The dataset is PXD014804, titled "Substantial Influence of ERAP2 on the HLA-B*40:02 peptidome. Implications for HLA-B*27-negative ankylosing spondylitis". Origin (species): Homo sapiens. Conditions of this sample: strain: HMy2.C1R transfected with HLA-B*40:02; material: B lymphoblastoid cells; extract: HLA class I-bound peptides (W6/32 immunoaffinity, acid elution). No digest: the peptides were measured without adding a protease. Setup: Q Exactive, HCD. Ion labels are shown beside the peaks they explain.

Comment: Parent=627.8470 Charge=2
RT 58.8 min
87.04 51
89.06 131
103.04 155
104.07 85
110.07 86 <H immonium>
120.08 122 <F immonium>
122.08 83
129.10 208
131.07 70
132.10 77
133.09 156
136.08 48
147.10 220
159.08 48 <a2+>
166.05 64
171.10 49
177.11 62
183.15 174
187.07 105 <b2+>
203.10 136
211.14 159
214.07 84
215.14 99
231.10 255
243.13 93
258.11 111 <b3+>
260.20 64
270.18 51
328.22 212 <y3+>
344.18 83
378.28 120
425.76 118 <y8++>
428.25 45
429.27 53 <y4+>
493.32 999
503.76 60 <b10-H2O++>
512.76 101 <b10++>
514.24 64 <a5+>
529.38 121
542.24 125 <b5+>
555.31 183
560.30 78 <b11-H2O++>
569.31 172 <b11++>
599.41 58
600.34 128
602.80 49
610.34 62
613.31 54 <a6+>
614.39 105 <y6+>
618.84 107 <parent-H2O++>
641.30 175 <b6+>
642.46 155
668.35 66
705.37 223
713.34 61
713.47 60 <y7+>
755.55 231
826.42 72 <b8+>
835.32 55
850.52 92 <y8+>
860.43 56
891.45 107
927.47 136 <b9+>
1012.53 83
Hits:
1. GEAFHVGKTPIV (prob. 99%)
Modified residues: none
Molecular formula: C58H91N15O16
Calculated monoisotopic mass: 1253.6768 Da
Mass error: +2.1 ppm
Share of listed intensity explained: 29%
Backbone bonds with an ion: 9 of 11
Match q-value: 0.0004
Organism: Bos taurus
Precursor neutral mass: 1253.679 Da